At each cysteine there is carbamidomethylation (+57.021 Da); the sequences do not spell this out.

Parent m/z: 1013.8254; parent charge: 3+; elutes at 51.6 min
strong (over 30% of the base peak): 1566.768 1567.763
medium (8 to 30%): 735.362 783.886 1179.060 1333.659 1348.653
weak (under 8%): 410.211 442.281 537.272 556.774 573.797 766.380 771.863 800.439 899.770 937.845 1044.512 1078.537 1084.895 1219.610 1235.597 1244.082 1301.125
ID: ASANPIEGVDVYAWPHNETSTGVMAPVAR, uncertain
Fragment assignments:
1567.763 → y15 isotope
1566.768 → y15
1179.060 → y22^2
1348.653 → y25^2
783.886 → y15^2
735.362 → y14^2
800.439 → y8
537.272 → b6-17
442.281 → y4

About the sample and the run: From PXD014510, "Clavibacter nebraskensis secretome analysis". This one is from Clavibacter nebraskensis NCPPB 2581. Digest: trypsin. Spectra were acquired on Q Exactive.